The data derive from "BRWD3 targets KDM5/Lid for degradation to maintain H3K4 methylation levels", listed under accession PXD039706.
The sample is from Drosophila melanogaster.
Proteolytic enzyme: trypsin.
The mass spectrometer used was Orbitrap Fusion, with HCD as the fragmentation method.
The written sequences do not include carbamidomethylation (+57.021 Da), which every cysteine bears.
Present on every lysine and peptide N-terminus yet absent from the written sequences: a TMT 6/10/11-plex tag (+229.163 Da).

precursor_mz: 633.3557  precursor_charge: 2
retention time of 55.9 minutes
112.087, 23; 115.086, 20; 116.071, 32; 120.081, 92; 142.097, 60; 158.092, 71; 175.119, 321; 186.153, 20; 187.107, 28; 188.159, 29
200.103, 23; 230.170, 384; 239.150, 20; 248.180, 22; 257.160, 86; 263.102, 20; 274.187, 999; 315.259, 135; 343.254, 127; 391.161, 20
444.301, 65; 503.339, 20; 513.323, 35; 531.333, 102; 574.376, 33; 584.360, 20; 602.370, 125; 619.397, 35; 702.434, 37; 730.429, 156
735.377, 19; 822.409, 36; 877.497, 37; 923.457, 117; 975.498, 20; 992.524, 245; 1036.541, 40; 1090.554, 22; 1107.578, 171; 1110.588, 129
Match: ITSAQFDVR
Certainty: 99%
Molecular formula: C53[13C]4H93N14[15N]O17 | Calculated monoisotopic mass: 1264.6978 Da | Precursor error: -0.8 ppm | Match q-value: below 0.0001 | Taxon: Drosophila melanogaster | Residues the ladder does not order: none
Labelled peaks:
112.087  imm R-NH3
120.081  imm F
158.092  y1-NH3+
175.119  y1+
200.103  internal AQ
230.170  whole tag
257.160  y2-NH3+
263.102  internal FD
274.187  y2+
315.259  a1+
343.254  b1+
391.161  internal QFD
444.301  b2+
503.339  a3+
513.323  b3-H2O+
531.333  b3+
574.376  a4+
584.360  b4-H2O+
602.370  b4+
702.434  a5+
730.429  b5+
735.377  y6+
822.409  y7+
877.497  b6+
923.457  y8+
975.498  b7-NH3+
992.524  b7+